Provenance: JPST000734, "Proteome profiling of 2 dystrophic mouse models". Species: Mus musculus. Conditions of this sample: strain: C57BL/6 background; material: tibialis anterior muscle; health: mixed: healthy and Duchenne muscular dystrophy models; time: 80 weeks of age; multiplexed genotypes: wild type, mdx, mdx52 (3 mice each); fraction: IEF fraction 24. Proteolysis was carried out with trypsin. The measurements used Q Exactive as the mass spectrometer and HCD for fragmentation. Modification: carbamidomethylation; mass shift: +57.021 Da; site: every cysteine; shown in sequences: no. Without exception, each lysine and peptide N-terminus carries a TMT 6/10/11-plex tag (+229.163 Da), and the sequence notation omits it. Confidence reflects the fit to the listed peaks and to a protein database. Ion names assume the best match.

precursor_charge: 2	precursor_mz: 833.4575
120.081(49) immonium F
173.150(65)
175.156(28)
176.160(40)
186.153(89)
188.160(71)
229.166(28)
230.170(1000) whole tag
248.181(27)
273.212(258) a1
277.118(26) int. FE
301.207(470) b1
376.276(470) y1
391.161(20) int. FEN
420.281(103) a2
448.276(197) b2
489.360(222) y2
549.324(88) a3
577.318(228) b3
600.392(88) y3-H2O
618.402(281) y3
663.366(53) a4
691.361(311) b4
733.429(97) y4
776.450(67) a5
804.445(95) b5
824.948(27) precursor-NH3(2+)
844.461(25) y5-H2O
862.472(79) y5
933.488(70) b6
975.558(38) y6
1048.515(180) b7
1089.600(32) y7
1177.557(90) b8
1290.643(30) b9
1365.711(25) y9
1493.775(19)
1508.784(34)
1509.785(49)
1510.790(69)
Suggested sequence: AFENIEDEIK - 99%
Molecular formula: C69[13C]8H122N14[15N]2O24
Calculated monoisotopic mass: 1664.9027 Da
Error: -1.3 ppm
Explained intensity: 90%
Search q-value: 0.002
Protein: Calsequestrin-1 (Casq1, O09165)
Location: 172-181
Cleavage: one end was not made by the enzyme